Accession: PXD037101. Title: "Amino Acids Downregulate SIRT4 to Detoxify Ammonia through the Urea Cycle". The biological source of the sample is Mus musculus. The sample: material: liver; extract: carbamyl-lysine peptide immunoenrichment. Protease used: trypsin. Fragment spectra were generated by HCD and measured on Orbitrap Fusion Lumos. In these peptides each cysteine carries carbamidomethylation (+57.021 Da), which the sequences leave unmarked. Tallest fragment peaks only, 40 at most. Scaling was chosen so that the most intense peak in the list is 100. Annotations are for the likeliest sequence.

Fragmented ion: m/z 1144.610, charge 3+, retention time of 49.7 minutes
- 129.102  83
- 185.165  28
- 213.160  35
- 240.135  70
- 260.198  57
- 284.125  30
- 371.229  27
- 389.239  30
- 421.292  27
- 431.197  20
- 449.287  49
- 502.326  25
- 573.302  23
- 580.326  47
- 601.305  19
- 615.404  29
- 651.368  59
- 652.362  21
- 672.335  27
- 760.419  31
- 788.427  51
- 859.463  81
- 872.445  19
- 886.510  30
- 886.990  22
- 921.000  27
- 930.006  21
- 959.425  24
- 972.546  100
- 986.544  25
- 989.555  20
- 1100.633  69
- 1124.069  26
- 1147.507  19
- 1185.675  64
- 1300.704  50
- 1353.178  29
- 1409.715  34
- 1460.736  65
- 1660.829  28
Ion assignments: b9 972.546 | b8 859.463 | b10 1100.633 | y15 1460.736 | y13 1185.675 | b6 651.368 | y2 260.198 | b7 788.427 | y14 1300.704 | b4 449.287 | b5 580.326 | b2 213.160 | y3 389.239 | PGE internal 284.125 | y5 615.404 | a2 185.165 | y17 1660.829 | b18-18^2+ 921.000 | a4 421.292 | y3-18 371.229 | b21^2+ 1124.069 | y4 502.326 | b19^2+ 986.544 | b18^2+ 930.006
Call: IVVHMAHALKPGEFGLASICN(deam)GGGGASALLIEKL - 0.99
Modifications: deamidation on N21
Chemical formula: C153H251N41O44S2
Monoisotopic mass: 3430.8105 Da
Intensity explained: 68%
Cleavages seen: 17 of 33
Precursor neutral mass: 3430.808 Da